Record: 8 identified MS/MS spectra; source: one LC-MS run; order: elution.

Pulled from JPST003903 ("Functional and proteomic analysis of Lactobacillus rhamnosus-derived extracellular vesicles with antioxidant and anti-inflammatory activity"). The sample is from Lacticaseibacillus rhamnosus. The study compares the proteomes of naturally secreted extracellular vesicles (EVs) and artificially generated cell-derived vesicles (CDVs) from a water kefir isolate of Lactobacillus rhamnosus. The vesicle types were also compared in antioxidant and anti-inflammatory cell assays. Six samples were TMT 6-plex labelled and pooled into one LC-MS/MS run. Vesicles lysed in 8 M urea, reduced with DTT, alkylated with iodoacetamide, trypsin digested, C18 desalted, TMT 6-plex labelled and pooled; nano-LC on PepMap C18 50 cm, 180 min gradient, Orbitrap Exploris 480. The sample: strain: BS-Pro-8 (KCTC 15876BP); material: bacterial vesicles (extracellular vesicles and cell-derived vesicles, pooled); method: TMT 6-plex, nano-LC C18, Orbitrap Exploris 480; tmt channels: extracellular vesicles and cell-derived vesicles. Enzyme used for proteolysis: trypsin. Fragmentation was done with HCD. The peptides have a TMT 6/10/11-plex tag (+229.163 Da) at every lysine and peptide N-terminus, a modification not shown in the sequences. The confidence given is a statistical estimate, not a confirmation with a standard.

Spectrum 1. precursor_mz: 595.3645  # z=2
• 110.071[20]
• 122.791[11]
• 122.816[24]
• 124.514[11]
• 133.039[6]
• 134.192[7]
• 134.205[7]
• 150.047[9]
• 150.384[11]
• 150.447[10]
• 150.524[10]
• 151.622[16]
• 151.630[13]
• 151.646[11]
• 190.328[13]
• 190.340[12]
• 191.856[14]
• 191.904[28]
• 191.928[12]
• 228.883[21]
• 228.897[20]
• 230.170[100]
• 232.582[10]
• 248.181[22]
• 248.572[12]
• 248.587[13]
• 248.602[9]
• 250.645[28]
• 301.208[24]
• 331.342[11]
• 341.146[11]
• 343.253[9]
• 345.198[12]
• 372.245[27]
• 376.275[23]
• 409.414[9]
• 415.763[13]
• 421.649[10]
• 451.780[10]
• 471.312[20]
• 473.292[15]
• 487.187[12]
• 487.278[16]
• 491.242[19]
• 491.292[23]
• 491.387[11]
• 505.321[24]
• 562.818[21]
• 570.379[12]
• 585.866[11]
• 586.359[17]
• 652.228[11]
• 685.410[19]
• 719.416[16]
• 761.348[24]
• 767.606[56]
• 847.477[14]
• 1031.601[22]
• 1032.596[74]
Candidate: AAVVDEK (99%)
Share of listed intensity explained: 26%; Bond coverage: 6 of 6; Observed mass: 1188.714 Da; Order taken from the database: none
Labelled peaks:
m/z 376.28: y1+
m/z 505.32: y2+
m/z 719.42: y4+
m/z 301.21: b1+
m/z 372.25: b2+
m/z 471.31: b3+
m/z 570.38: b4+
m/z 685.41: b5+
m/z 586.36: precursor-H2O++
m/z 230.17: cleaved tag

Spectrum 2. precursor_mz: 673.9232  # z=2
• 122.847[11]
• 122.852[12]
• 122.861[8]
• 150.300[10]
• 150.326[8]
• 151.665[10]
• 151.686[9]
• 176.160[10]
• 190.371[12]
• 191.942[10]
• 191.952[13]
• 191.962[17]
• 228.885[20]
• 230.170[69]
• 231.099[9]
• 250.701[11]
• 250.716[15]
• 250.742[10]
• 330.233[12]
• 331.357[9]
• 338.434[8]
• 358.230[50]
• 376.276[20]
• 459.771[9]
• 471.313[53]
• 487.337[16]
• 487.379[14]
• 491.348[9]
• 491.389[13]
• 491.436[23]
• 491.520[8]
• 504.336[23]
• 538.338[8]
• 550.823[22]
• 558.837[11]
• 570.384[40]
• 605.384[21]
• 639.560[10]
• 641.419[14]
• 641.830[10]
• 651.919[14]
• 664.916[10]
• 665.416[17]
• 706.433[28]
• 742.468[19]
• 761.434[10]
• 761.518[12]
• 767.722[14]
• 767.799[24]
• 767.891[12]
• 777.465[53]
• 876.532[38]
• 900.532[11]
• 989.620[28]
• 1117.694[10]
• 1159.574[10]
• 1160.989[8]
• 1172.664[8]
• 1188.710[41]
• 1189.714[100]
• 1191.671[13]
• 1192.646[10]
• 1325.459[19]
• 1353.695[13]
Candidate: QIVATTGAK (99%)
Share of listed intensity explained: 43%; Bond coverage: 8 of 8; Observed mass: 1345.832 Da; Order taken from the database: none
Labelled peaks:
m/z 376.28: y1+
m/z 504.34: y3+
m/z 605.38: y4+
m/z 706.43: y5+
m/z 777.47: y6+
m/z 876.53: y7+
m/z 989.62: y8+
m/z 358.23: b1+
m/z 471.31: b2+
m/z 570.38: b3+
m/z 641.42: b4+
m/z 742.47: b5+
m/z 900.53: b7+
m/z 330.23: a1+
m/z 664.92: precursor-H2O++
m/z 665.42: precursor-NH3++
m/z 230.17: cleaved tag

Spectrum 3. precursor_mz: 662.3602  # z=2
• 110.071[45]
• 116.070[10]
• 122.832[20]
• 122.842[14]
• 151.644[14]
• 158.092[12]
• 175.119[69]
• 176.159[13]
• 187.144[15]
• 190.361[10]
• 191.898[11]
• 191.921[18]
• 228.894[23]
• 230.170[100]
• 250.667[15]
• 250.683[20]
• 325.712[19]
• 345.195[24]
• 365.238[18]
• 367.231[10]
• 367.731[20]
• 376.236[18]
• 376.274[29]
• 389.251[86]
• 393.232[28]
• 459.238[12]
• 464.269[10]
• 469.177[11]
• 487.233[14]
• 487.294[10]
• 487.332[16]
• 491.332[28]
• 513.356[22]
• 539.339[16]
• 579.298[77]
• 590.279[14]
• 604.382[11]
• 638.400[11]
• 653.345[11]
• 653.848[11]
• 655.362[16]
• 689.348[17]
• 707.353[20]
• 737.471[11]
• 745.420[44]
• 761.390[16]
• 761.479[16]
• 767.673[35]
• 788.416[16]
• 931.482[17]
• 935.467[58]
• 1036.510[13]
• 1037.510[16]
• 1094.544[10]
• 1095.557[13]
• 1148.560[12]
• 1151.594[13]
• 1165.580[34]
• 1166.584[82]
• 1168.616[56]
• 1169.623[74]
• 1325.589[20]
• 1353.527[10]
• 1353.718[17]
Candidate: YADQLDTIR (99%)
Share of listed intensity explained: 39%; Bond coverage: 7 of 8; Observed mass: 1322.706 Da; Order taken from the database: L5-D6
Labelled peaks:
m/z 175.12: y1+
m/z 389.25: y3+
m/z 745.42: y6+
m/z 931.48: y8+
m/z 393.23: b1+
m/z 464.27: b2+
m/z 579.30: b3+
m/z 707.35: b4+
m/z 935.47: b6+
m/z 1036.51: b7+
m/z 158.09: y1-NH3+
m/z 689.35: b4-H2O+
m/z 365.24: a1+
m/z 653.35: precursor-H2O++
m/z 653.85: precursor-NH3++
m/z 230.17: cleaved tag
m/z 1037.51: b7+ isotope

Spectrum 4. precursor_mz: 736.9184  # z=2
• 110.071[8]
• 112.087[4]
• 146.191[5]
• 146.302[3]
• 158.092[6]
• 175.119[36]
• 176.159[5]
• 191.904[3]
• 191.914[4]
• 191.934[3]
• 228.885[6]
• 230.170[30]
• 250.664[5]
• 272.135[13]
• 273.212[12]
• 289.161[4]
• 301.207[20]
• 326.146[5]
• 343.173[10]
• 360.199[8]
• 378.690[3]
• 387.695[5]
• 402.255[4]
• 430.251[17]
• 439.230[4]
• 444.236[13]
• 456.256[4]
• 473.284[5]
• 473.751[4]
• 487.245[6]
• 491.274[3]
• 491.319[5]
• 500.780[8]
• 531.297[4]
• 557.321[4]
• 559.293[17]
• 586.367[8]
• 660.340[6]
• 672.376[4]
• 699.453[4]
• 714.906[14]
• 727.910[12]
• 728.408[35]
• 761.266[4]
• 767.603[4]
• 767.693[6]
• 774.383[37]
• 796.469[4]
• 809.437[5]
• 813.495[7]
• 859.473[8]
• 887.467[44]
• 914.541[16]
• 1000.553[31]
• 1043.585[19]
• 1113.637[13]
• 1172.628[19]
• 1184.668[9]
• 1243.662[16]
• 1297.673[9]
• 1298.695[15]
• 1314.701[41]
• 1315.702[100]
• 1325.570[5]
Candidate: AEETNIILANR (99%)
Share of listed intensity explained: 59%; Bond coverage: 10 of 10; Observed mass: 1471.822 Da; Order taken from the database: none
Labelled peaks:
m/z 175.12: y1+
m/z 289.16: y2+
m/z 360.20: y3+
m/z 473.28: y4+
m/z 586.37: y5+
m/z 699.45: y6+
m/z 813.50: y7+
m/z 914.54: y8+
m/z 1043.59: y9+
m/z 1172.63: y10+
m/z 301.21: b1+
m/z 430.25: b2+
m/z 559.29: b3+
m/z 660.34: b4+
m/z 774.38: b5+
m/z 887.47: b6+
m/z 1000.55: b7+
m/z 1113.64: b8+
m/z 1184.67: b9+
m/z 158.09: y1-NH3+
m/z 272.14: y2-NH3+
m/z 343.17: y3-NH3+
m/z 456.26: y4-NH3+
m/z 796.47: y7-NH3+
m/z 273.21: a1+
m/z 402.26: a2+
m/z 531.30: a3+
m/z 859.47: a6+
m/z 727.91: precursor-H2O++
m/z 728.41: precursor-NH3++
m/z 112.09: R-NH3 immonium
m/z 230.17: cleaved tag

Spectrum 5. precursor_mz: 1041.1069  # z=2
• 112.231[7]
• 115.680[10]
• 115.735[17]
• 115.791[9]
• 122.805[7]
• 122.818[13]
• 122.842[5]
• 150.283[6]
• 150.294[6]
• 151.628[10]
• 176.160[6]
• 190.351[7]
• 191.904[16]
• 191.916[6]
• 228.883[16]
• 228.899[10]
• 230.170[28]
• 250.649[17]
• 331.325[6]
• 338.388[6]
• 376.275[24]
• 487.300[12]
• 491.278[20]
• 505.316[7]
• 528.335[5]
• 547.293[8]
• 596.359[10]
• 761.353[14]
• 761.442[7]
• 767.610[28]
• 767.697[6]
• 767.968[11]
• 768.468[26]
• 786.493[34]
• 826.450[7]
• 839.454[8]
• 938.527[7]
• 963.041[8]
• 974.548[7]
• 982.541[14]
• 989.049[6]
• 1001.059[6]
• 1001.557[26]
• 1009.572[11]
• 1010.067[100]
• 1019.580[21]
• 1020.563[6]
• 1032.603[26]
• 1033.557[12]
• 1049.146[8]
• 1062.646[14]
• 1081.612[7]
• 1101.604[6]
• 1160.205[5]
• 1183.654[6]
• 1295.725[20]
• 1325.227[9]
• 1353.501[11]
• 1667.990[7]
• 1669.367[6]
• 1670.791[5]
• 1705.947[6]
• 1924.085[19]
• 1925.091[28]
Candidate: TTDKDYLPAIEK (90%)
Share of listed intensity explained: 27%; Bond coverage: 5 of 11; Observed mass: 2080.199 Da; Order taken from the database: T1-D3, K4-D5, Y6-L7, P8-I10
Labelled peaks:
m/z 376.28: y1+
m/z 505.32: y2+
m/z 786.49: y5+
m/z 1062.65: y7+
m/z 767.97: y9++
m/z 547.29: b3+
m/z 1019.58: b5+
m/z 1295.73: b7+
m/z 1705.95: b11+
m/z 1001.56: b5-H2O+
m/z 1032.60: precursor-NH3++
m/z 230.17: cleaved tag
Probably mixed in: ANLNNM[Oxidation]VVGVTEGYK, charge 2, m/z 1042.07; its peaks: b3+ 528.34, y3+ 596.36, y5+ 826.45, y7+ 982.54, y8+ 1081.61

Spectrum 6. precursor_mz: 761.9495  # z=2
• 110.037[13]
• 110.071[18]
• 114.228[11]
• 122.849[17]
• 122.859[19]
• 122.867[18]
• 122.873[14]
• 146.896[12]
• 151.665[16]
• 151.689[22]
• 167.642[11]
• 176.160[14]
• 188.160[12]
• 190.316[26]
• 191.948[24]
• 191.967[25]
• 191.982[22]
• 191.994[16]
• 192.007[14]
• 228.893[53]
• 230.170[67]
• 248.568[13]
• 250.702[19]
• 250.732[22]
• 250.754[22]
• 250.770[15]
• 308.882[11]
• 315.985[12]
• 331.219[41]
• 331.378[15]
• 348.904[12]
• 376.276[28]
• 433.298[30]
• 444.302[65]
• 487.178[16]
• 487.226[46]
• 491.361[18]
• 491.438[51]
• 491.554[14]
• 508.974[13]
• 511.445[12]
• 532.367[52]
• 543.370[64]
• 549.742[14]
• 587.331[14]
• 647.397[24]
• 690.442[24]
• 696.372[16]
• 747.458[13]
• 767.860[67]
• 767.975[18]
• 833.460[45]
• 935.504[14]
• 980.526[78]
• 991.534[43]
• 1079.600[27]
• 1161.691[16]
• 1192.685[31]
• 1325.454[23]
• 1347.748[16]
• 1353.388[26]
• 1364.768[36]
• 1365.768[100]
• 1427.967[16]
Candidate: TLVFGEDVGK (99%)
Share of listed intensity explained: 37%; Bond coverage: 9 of 9; Observed mass: 1521.884 Da; Order taken from the database: none
Labelled peaks:
m/z 376.28: y1+
m/z 433.30: y2+
m/z 532.37: y3+
m/z 647.40: y4+
m/z 833.46: y6+
m/z 980.53: y7+
m/z 1079.60: y8+
m/z 1192.69: y9+
m/z 331.22: b1+
m/z 444.30: b2+
m/z 543.37: b3+
m/z 690.44: b4+
m/z 747.46: b5+
m/z 991.53: b7+
m/z 230.17: cleaved tag

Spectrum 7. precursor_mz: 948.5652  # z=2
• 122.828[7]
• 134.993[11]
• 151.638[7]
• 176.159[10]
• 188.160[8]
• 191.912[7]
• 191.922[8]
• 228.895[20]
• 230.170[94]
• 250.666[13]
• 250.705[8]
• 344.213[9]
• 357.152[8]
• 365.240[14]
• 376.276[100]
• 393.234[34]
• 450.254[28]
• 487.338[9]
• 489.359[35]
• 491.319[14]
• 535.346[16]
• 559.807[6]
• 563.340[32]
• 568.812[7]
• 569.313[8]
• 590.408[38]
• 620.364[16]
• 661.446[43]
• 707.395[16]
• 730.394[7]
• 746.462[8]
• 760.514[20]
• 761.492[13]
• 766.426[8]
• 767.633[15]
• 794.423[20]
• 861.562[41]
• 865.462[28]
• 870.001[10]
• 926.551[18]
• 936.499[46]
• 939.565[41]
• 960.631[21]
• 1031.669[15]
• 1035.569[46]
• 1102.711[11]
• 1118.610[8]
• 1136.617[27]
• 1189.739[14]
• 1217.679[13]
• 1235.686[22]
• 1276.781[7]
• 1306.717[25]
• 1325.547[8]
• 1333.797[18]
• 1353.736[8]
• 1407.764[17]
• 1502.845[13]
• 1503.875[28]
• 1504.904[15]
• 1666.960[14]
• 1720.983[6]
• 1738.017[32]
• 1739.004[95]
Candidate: YGLGSSAAVTVATIK (99%)
Share of listed intensity explained: 68%; Bond coverage: 14 of 14; Observed mass: 1895.116 Da; Order taken from the database: none
Labelled peaks:
m/z 376.28: y1+
m/z 489.36: y2+
m/z 590.41: y3+
m/z 661.45: y4+
m/z 760.51: y5+
m/z 861.56: y6+
m/z 960.63: y7+
m/z 1031.67: y8+
m/z 1102.71: y9+
m/z 1189.74: y10+
m/z 1276.78: y11+
m/z 1333.80: y12+
m/z 393.23: b1+
m/z 450.25: b2+
m/z 563.34: b3+
m/z 620.36: b4+
m/z 707.40: b5+
m/z 794.42: b6+
m/z 865.46: b7+
m/z 936.50: b8+
m/z 1035.57: b9+
m/z 1136.62: b10+
m/z 1235.69: b11+
m/z 1306.72: b12+
m/z 1407.76: b13+
m/z 1118.61: b10-H2O+
m/z 1217.68: b11-H2O+
m/z 1502.85: b14-H2O+
m/z 365.24: a1+
m/z 535.35: a3+
m/z 766.43: a6+
m/z 939.57: precursor-H2O++
m/z 230.17: cleaved tag

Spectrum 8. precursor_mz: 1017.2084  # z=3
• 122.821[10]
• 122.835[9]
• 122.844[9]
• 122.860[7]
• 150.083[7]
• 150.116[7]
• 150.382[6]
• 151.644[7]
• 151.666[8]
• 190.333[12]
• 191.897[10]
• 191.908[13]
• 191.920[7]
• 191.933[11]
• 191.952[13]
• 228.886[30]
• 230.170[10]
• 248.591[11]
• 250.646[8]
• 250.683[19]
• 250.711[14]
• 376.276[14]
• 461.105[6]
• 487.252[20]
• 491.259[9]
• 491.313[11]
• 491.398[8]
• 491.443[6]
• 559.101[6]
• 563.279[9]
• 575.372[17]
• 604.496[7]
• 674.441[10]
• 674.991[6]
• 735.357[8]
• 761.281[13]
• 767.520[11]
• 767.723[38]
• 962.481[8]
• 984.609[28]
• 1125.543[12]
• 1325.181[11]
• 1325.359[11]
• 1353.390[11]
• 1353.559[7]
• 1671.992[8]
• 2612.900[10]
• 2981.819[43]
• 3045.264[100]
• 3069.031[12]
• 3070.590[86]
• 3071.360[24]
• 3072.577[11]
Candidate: TM[Oxidation]QELNYQVDDQLLEPNVVAQK (90%)
Share of listed intensity explained: 13%; Bond coverage: 7 of 21; Observed mass: 3048.603 Da; Order taken from the database: T1-E4, L5-N6, Q8-E15, P16-V18, A20-Q21
Labelled peaks:
m/z 376.28: y1+
m/z 575.37: y3+
m/z 674.44: y4+
m/z 984.61: y7+
m/z 735.36: b4+
m/z 962.48: b6+
m/z 1125.54: b7+
m/z 230.17: cleaved tag